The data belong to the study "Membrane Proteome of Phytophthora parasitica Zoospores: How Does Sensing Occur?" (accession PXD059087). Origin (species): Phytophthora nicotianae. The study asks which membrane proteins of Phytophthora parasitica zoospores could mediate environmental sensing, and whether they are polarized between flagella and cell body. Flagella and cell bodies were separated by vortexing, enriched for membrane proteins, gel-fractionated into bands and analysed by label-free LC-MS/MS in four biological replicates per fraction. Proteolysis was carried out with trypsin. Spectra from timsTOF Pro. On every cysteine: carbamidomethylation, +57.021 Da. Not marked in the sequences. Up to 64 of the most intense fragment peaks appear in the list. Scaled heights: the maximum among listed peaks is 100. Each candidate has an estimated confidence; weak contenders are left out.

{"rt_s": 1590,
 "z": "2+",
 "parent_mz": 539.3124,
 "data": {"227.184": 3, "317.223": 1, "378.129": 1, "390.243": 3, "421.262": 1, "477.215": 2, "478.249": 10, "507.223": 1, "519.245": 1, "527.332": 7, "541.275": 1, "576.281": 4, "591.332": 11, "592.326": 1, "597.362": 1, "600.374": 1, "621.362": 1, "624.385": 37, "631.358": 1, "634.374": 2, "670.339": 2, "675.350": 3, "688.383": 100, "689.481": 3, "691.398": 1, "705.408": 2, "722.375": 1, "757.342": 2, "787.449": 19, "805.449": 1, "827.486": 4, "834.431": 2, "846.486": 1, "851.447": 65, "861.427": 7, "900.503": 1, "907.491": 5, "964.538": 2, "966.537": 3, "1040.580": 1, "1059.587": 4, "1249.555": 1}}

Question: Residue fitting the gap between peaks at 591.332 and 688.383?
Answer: Observed difference: 97.051. Matching residue: proline (P). Residue mass: 97.053.

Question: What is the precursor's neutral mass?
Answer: 1076.610 Da, obtained as 2 × (m/z − 1.00728).

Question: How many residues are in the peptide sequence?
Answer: A total of 9 residues.

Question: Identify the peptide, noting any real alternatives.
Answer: LIYPIVM(+15.99)GR (very high, 99%)

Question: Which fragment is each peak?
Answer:
| m/z | ion |
|---|---|
| 688.38 | y6+ |
| 851.45 | y7+ |
| 624.39 | y6-CH4SO+ |
| 787.45 | y7-CH4SO+ |
| 591.33 | y5+ |
| 478.25 | y4+ |
| 527.33 | y5-CH4SO+ |
| 390.24 | b3+ |
| 834.43 | y7-NH3+ |
| 964.54 | y8+ |
| 846.49 | b7+ |
| 600.37 | b5+ |

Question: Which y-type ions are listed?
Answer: y4, y5, y6, y7 and y8.

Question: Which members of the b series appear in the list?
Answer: b3, b5 and b7.